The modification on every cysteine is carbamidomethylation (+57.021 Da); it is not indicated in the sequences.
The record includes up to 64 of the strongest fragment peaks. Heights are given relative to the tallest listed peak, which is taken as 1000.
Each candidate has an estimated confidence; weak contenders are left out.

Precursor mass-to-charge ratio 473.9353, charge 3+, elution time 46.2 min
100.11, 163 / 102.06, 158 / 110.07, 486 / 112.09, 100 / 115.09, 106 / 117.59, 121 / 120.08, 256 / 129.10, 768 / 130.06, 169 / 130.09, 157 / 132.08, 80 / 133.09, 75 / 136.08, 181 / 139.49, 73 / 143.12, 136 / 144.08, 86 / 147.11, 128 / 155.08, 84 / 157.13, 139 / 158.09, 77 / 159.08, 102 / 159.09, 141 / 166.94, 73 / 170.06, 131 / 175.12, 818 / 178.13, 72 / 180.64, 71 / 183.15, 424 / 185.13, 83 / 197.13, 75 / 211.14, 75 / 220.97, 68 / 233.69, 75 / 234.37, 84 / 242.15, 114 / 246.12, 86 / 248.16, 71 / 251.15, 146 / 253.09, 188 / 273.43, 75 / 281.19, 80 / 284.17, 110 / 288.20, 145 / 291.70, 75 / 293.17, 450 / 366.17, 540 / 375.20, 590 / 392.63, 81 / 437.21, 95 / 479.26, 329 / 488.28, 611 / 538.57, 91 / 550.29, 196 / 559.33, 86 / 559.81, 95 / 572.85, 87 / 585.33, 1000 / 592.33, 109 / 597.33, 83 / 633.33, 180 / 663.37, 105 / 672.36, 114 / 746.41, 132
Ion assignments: y1 +R = 175.12 | y3 +AE = 375.20 | y4 +L = 488.28 | y5 +P = 585.33 | y5^2 = 293.17 | b3 +IDH = 366.17 | b4 +I = 479.26 | b6 +LA = 663.37 | y1-NH3 = 158.09 | int. LA-CO = 157.13 | int. PL-CO = 183.15 | int. LA = 185.13 | int. PL = 211.14 | int. HI = 251.15 | int. DH = 253.09 | E immonium = 102.06 | H immonium = 110.07 | R-NH3 immonium = 112.09
Call: IDHILATAPLAER
Reliability: near certain, 99%
Mods: none
Molecular formula: C63H106N18O19
Monoisotopic mass: 1418.7882 Da
Error: -2.9 ppm
Intensity explained: 53%
Bond coverage: 7 of 12
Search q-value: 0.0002
Protein match: Exodeoxyribonuclease III (xthA, A0A0K2GJN9)
Residues the ladder does not order: I1-H3, L5-A6, T7-A8, A11-E12

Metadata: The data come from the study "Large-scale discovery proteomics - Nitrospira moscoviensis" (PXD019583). The sample was taken from Nitrospira moscoviensis. Sample conditions: run type: fraction series; strain: M-1; genome: NZ_CP011801.1; material: cells; medium: NOB mineral salts medium with nitrite; setting: membrane bioreactor, steady state; extract: soluble protein fraction, high pH reversed-phase fractionated; fraction: high pH fraction 5. Proteins were digested with trypsin. Spectra from Q Exactive.